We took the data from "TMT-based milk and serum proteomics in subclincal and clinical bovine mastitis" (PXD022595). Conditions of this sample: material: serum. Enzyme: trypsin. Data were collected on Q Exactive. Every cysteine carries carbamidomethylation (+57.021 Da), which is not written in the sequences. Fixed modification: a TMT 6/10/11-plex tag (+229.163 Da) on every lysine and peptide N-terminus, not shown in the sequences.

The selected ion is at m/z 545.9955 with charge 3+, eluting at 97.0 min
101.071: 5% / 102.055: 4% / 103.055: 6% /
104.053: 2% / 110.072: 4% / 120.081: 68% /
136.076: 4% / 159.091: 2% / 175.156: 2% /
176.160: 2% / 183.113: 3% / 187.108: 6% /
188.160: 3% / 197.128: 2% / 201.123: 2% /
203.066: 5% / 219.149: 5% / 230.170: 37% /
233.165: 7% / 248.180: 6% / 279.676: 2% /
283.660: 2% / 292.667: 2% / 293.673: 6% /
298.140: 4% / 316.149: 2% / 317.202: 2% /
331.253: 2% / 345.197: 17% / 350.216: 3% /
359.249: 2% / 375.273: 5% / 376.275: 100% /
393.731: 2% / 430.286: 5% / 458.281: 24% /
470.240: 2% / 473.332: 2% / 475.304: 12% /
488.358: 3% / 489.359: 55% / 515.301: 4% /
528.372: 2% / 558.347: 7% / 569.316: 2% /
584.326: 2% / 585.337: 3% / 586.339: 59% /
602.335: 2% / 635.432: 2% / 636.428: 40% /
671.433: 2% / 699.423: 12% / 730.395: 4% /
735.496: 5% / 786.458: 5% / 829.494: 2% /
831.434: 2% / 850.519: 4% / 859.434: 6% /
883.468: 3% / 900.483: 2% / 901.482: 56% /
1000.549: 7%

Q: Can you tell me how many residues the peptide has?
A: It contains 10 residues.

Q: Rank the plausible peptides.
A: DLQLSDVFLK 99%

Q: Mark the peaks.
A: 376.275 is y(1) | 489.359 is y(2) | 636.428 is y(3) | 735.496 is y(4) | 850.519 is y(5) | 345.197 is b(1) | 458.281 is b(2) | 586.339 is b(3) | 699.423 is b(4) | 786.458 is b(5) | 901.482 is b(6) | 1000.549 is b(7) | 359.249 is y(1)-NH3 | 569.316 is b(3)-NH3 | 883.468 is b(6)-H2O | 317.202 is a(1) | 430.286 is a(2) | 558.347 is a(3) | 671.433 is a(4) | 183.113 is int. LS-H2O | 201.123 is int. LS | 203.066 is int. SD | 298.140 is int. LSD-H2O | 316.149 is int. LSD | 101.071 is Imm-Q | 120.081 is Imm-F | 230.170 is tag ion

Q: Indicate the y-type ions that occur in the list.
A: y1, y2, y3, y4 and y5.

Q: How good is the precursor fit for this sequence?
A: Taking 545.9956 as the calculated m/z, the error equals -0.1 ppm.

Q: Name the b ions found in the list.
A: b1, b2, b3, b4, b5, b6 and b7.

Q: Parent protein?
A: Complement component C6 (C6, Q29RU4), residues 331 to 340.